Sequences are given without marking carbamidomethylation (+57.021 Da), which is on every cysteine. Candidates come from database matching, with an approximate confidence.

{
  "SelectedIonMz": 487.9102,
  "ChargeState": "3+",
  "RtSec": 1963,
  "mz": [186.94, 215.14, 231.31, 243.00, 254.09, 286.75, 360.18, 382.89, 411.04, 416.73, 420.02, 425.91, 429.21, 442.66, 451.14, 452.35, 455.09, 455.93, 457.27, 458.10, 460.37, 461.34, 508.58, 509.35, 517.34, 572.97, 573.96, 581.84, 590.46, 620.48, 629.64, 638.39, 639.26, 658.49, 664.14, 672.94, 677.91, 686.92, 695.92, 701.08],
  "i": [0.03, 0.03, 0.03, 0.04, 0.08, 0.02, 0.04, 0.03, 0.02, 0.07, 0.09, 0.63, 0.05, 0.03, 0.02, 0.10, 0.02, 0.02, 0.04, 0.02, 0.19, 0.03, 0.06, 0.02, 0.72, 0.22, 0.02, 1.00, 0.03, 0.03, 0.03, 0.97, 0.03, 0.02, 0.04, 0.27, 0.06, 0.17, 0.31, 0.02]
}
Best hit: AS[+27.9949]LENSLEETKGR - 0.80 / [+27.9949]-ASLENSLEETKGR - 0.10
Precursor neutral mass: 1460.709 Da
Peaks accounted for, taking the likeliest candidate:
* 186.94 = b2+
* 416.73 = y7++
* 420.02 = y11-H2O+++
* 425.91 = y11+++
* 429.21 = b4+
* 460.37 = y8++
* 517.34 = y9++
* 572.97 = y10-H2O++
* 581.84 = y10++
* 590.46 = y5+
* 638.39 = y11++
* 686.92 = y12-H2O++
* 695.92 = y12++

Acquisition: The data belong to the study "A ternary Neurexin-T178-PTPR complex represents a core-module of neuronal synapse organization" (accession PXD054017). Organisms in this study: Mus musculus and Rattus norvegicus. Conditions of this sample: material: brain membrane fraction; treatment: affinity purification with anti-XKR6; method: Orbitrap Elite, CID top10. The peptides result from digestion with trypsin. Low-resolution MS/MS; allow 0.5 m/z on fragment masses.